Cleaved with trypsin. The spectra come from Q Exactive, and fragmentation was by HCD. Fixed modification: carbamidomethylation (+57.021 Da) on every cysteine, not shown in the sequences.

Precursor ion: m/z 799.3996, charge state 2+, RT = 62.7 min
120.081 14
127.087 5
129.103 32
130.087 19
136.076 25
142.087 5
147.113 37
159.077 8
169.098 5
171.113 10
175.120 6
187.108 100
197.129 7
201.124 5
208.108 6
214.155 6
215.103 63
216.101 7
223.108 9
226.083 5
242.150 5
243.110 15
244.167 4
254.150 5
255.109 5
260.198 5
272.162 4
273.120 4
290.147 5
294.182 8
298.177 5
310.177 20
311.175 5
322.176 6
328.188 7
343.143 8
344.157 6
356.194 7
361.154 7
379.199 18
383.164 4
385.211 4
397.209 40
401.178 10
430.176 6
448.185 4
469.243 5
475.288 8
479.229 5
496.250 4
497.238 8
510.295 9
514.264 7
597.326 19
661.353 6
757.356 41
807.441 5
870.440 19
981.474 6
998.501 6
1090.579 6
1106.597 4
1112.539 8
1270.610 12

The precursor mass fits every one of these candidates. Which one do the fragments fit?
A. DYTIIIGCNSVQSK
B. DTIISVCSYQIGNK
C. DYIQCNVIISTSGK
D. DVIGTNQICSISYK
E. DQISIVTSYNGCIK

Option D.

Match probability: 99%
Interpreted peaks: a2 at 187.108, b2 at 215.103, y6 at 757.356, y3 at 397.209, y1 at 147.113, y1-H2O at 129.103, imm Y at 136.076, y2 at 310.177, y1-NH3 at 130.087, y5 at 597.326, y7 at 870.440, y3-H2O at 379.199, int. NQ at 243.110, y11 at 1270.610, int. IG at 171.113, int. GTNQ at 401.178, y4 at 510.295, int. GT at 159.077, int. ICS-H2O at 343.143, y9 at 1112.539, int. NQI at 356.194, int. ICS at 361.154, b3 at 328.188, y8-NH3 at 981.474, int. TNQ at 344.157, int. QI-CO at 214.155, y8 at 998.501, int. GTN-H2O at 255.109, int. SI at 201.124, int. QI at 242.150, int. IGT-H2O at 254.150, int. GTN at 273.120, int. IGT at 272.162, int. CSIS at 448.185, b4 at 385.211